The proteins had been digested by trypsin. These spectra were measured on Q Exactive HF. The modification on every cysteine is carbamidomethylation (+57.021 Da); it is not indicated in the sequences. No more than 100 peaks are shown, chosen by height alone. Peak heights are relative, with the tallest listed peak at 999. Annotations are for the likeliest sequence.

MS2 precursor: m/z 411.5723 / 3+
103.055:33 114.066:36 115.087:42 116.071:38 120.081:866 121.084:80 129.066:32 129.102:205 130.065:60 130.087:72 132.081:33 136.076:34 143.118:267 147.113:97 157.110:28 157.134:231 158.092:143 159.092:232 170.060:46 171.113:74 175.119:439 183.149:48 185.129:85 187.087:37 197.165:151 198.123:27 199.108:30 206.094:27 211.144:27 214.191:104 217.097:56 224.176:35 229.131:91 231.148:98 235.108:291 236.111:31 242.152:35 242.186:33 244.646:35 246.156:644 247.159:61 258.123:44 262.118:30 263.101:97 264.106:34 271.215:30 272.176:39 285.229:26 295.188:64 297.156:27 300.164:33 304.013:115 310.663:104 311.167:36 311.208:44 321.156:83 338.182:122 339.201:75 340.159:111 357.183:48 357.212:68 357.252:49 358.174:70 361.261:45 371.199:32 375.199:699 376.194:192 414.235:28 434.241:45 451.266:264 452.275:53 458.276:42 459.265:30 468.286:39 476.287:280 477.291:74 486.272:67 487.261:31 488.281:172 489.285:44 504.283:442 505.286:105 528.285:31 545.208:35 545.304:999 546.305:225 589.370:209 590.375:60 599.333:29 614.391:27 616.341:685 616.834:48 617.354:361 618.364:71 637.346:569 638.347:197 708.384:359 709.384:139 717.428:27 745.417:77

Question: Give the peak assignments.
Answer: 175.119: y1 +R | 246.156: y2 +A | 375.199: y3 +E | 488.281: y4 +I | 244.646: y4(2+) | 545.304: y5 +G | 616.341: y6 +A | 242.186: b2 +KI | 357.212: b3 +D | 504.283: b4 +F | 745.417: b7 +IAG | 157.110: y1-18 | 158.092: y1-17 | 229.131: y2-17 | 357.183: y3-18 | 358.174: y3-17 | 528.285: y5-17 | 300.164: y6-17(2+) | 224.176: b2-18 | 339.201: b3-18 | 486.272: b4-18 | 487.261: b4-17 | 214.191: a2 | 476.287: a4 | 717.428: a7 | 129.066: internal AG | 143.118: internal GI-28 | 157.134: internal IA-28 | 171.113: internal GI | 185.129: internal IA | 235.108: internal DF-28 | 242.152: internal IAG | 263.101: internal DF | 120.081: imm F | 121.084: imm F iso1 | 236.111: internal DF-28 iso1 | 247.159: y2 iso1 | 264.106: internal DF iso1 | 477.291: a4 iso1 | 489.285: y4 iso1 | 505.286: b4 iso1 | 546.305: y5 iso1

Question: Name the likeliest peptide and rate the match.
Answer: KIDFIAGIEAR 0.99